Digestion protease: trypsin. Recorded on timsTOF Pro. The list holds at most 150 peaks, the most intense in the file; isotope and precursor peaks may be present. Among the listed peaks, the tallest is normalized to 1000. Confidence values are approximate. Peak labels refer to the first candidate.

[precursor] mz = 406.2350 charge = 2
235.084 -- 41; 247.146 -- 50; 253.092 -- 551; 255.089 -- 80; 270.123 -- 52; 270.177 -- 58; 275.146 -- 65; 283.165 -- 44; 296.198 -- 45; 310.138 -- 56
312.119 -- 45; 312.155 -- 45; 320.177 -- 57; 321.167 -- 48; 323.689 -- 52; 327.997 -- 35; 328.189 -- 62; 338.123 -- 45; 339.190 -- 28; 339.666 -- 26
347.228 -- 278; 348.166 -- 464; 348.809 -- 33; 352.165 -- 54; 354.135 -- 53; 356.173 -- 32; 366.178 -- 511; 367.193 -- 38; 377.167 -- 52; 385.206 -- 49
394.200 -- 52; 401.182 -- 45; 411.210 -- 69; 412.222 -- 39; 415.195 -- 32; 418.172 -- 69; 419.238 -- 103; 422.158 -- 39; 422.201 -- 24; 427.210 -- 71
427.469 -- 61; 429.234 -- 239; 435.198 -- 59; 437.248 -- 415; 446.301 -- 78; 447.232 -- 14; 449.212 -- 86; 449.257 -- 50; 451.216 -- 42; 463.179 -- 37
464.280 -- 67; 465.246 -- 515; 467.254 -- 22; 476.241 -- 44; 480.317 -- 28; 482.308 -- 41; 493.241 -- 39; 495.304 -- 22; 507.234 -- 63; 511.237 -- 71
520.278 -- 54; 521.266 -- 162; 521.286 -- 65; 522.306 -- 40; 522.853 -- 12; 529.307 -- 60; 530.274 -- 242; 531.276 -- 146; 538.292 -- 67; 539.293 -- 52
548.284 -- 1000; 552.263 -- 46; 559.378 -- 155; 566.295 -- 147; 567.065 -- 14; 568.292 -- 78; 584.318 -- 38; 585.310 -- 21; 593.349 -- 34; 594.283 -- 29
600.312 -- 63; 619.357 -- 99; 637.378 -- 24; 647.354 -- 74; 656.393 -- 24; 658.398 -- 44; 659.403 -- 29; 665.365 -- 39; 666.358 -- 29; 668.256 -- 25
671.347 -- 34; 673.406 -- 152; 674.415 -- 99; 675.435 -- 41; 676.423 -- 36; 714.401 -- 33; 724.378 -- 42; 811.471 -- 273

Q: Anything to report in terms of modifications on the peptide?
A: Modifications to report: none.

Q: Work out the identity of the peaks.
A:
- 347.228: y3
- 446.301: y4
- 559.378: y5
- 253.092: b2
- 366.178: b3
- 465.246: b4
- 566.295: b5
- 665.365: b6
- 656.393: y6-H2O
- 235.084: b2-H2O
- 348.166: b3-H2O
- 447.232: b4-H2O
- 548.284: b5-H2O
- 647.354: b6-H2O
- 437.248: a4
- 811.471: precursor
- 328.189: internal DLV
- 429.234: internal DLVT

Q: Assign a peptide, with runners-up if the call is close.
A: HDLVTVK
Confidence: 0.99

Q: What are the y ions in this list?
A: y3, y4 and y5.